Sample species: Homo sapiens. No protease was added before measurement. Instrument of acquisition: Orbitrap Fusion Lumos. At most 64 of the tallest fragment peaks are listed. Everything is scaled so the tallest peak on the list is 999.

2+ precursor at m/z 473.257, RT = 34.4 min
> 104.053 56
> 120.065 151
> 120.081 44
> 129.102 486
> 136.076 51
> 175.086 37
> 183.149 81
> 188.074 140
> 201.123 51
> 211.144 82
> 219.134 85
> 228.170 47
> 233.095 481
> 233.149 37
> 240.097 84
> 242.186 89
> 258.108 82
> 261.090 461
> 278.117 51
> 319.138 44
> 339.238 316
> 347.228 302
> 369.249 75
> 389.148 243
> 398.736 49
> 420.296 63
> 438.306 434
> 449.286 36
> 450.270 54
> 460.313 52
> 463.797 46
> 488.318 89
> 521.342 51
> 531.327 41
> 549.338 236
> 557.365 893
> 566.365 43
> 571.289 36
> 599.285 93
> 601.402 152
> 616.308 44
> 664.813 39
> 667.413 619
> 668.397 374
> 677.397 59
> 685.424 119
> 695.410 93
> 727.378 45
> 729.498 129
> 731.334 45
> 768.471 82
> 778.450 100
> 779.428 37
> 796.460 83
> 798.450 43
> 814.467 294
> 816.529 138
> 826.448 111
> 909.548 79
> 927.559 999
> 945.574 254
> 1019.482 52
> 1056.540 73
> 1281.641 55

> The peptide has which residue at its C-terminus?
T (threonine).

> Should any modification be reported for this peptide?
No.

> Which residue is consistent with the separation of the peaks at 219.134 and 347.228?
A gap of 128.094 fits lysine (K), residue mass 128.095.

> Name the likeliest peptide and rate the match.
MEQPIKVT
Reliability: confident, 99%

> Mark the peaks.
y1 120.065, y2 219.134, y3 347.228, y4 460.313, y5 557.365, y6 685.424, y7 814.467, b2 261.090, b3 389.148, b5 599.285, b6 727.378, b7 826.448, y2-H2O 201.123, y6-H2O 667.413, y6-NH3 668.397, y7-H2O 796.460, y7-H2O 2+ 398.736, a2 233.095, a5 571.289, a7 798.450, int(PI-CO) 183.149, int(PI) 211.144, int(KV) 228.170, int(EQ-H2O) 240.097, int(IK) 242.186, int(EQ) 258.108, int(PIK) 339.238, int(PIKV) 438.306, Imm-M 104.053

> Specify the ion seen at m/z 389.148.
At m/z 389.148: b3, corresponding to the first 3 residues (MEQ), charge 1+.

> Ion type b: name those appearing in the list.
b2, b3, b5, b6 and b7.

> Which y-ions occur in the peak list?
y1, y2, y3, y4, y5, y6 and y7.